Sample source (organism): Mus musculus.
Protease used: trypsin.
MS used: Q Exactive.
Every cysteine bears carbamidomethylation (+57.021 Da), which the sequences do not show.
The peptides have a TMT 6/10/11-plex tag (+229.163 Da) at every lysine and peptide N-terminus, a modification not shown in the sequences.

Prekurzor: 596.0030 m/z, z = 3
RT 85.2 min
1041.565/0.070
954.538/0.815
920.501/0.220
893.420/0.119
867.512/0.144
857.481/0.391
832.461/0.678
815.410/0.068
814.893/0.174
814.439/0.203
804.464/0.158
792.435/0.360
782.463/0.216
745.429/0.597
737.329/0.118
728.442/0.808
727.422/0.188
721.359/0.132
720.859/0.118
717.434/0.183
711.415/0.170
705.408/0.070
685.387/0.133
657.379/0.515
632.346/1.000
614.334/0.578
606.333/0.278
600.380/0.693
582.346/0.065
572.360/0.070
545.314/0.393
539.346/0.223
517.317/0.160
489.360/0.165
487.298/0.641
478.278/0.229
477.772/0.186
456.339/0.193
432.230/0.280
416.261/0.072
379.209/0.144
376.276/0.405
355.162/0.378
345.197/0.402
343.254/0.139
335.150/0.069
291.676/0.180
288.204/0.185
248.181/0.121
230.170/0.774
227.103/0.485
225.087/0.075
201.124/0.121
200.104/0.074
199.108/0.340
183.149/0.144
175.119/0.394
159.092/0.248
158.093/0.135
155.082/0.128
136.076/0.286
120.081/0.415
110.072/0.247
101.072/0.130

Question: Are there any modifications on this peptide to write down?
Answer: The answer is no.

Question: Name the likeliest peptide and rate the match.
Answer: DSISLSPEQLAQLR, probability 0.99

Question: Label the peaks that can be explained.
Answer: {"101.072": "imm Q", "158.093": "y1-NH3", "175.119": "y1", "199.108": "int(PE-CO)", "200.104": "int(AQ)", "201.124": "int(SI)", "227.103": "int(PE)", "230.170": "tag ion", "288.204": "y2", "345.197": "b1", "355.162": "int(PEQ)", "416.261": "y3", "432.230": "b2", "477.772": "y8(2+)", "487.298": "y4", "517.317": "a3", "545.314": "b3", "600.380": "y5", "614.334": "b4-H2O", "632.346": "b4", "711.415": "y6-NH3", "717.434": "a5", "727.422": "b5-H2O", "728.442": "y6", "745.429": "b5", "804.464": "a6", "832.461": "b6", "857.481": "y7", "954.538": "y8", "1041.565": "y9"}

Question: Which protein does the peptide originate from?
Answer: Carbonic anhydrase 1 (Ca1, P13634), residues 215 to 228.

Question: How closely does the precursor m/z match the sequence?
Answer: The error is +2.0 ppm relative to the theoretical m/z of 596.0018.

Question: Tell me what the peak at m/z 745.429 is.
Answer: It is b5 at m/z 745.429: the first 5 residues (DSISL), charge 1+.

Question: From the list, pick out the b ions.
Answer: b1, b2, b3, b4, b5 and b6.